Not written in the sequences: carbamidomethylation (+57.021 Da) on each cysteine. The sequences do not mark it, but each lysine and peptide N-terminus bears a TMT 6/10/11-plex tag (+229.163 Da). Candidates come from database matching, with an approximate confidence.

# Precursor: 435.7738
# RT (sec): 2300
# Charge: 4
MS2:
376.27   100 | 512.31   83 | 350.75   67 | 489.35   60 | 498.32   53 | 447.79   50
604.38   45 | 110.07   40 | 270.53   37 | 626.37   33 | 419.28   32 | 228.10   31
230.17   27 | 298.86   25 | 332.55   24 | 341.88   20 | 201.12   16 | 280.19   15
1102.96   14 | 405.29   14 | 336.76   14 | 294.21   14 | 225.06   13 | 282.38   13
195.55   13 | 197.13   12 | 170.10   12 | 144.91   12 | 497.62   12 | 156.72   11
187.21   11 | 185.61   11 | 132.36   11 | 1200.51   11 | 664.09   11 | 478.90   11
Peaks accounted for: 110.07 (immonium H) | 230.17 (cleaved tag) | 294.21 (b1^2) | 298.86 (b4^3) | 341.88 (b5^3) | 350.75 (b2^2) | 376.27 (y1) | 419.28 (b3^2) | 447.79 (b4^2) | 489.35 (y2) | 512.31 (b5^2) | 604.38 (y3) | 626.37 (b7^2)
Likeliest peptide: KIHGEIDIK
Match confidence: 0.99
Modifications: only the fixed ones | Calculated mass: 1739.0914 Da | Precursor error: -14.5 ppm | Matched intensity: 61% | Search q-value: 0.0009 | Protein match: Synapsin-1 (Syn1, O88935) | Position in protein: 134-142 | Observed mass: 1739.066 Da | Residues the ladder does not order: none

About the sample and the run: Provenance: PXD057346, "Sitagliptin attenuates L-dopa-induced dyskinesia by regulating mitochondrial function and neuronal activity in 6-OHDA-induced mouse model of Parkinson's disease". Sample species: Mus musculus. Experimental condition: run type: fraction series; material: striatum; mixed conditions: vehicle + L-dopa and sitagliptin + L-dopa; fraction: fraction 07. Peptides were produced with trypsin as the protease. Spectra from Orbitrap Exploris 240, fragmentation method HCD.